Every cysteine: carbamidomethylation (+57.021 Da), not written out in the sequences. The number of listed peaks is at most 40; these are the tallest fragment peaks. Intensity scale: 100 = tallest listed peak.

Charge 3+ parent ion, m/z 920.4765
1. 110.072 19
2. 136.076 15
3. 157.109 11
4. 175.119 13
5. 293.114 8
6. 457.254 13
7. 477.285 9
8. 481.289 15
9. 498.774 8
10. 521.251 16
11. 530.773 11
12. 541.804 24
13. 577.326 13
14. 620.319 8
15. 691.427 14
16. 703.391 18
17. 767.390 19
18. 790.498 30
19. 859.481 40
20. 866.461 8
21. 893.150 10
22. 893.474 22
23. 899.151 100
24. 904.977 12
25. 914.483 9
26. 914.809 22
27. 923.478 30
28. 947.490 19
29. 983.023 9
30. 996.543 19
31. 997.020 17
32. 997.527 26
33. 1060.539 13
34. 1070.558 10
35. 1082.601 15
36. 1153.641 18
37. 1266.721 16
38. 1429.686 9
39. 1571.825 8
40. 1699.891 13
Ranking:
* RPAGVPLVYEALSW[Dioxidation]QHGVFVGAAM[Oxidation]R (confidence 85%)
PTMs: dioxidation on W14 and oxidation on M24 | Chemical formula: C125H191N35O34S | Theoretical neutral mass: 2758.4013 Da | Error: +2.3 ppm | Explained intensity: 76% | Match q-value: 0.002 | From protein: Phosphoenolpyruvate carboxykinase, cytosolic [GTP] (PCK1, P35558) | Protein positions: 437-461 | Organism: Homo sapiens | Neutral mass: 2758.408 Da
Marked peaks:
110.07: H immonium
136.08: Y immonium
157.11: y1-H2O
175.12: y1
293.11: int(YE)
457.25: y5-CH4SO
477.29: b9++
481.29: b5
498.77: y10-CH4SO++
521.25: y5
530.77: y10++
541.80: b10++
577.33: b11++
620.32: y6
691.43: b7
703.39: y7-CH4SO
767.39: y7
790.50: b8
859.48: y9-CH4SO
866.46: y8
914.81: p-NH3+++
923.48: y9
947.49: b17++
996.54: y10-CH4SO
997.02: b18++
997.53: b18++ isotope
1060.54: y10
1070.56: b19++
1082.60: b10
1153.64: b11
1266.72: b12
1571.83: b14
1699.89: b15

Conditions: Sample species: Homo sapiens. The protease used was trypsin. Spectra were recorded on Q Exactive using HCD fragmentation.